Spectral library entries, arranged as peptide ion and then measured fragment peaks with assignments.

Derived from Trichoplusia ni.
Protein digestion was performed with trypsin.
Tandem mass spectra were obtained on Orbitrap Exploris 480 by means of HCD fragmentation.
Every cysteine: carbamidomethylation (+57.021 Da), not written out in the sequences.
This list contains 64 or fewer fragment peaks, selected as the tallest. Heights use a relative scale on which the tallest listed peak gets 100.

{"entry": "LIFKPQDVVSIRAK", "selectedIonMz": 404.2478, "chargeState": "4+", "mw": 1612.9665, "mz": [120.081,129.102,171.149,187.107,198.123,199.180,226.118,227.175,231.149,233.165,244.093,259.144,276.171,287.687,308.658,331.172,335.681,337.221,341.145,344.194,357.224,365.200,371.552,374.251,400.736,412.218,414.249,440.213,446.272,469.240,487.335,492.776,499.292,499.788,508.297,539.309,545.339,547.820,548.316,556.360,556.824,568.309,574.367,596.302,612.362,616.309,620.872,638.341,656.410,673.435,694.406,698.354,709.380,715.377,729.394,759.441,772.503,828.464,870.513,887.530,984.548,998.565,1015.589,1112.642], "i": [17,100,2,3,5,49,15,6,3,6,2,2,9,6,5,6,2,5,23,3,3,3,4,4,2,5,2,10,5,3,7,3,2,4,4,6,3,3,4,2,51,4,62,2,2,10,9,2,2,40,5,2,2,7,4,2,10,2,2,24,2,3,8,9], "assignment": ["Imm-F","y1-H2O","","int. VS","int. PQ-CO","a2","int. PQ","b2","","","int. QD","","int. FK","y5^2","","","","y6^2","int. PQD","","y3-NH3","","y10^3","","","","y11^3","int. PQDV","","int. KPQD","y4","","y9-H2O^2","y9-NH3^2","y9^2","","","y10-H2O^2","y10-NH3^2","y5-H2O","y10^2","","y5","","","","b11^2","","y6-NH3","y6","y12^2","","","","","","y7","","","y8","","y9-NH3","y9","y10"]}
How sure: high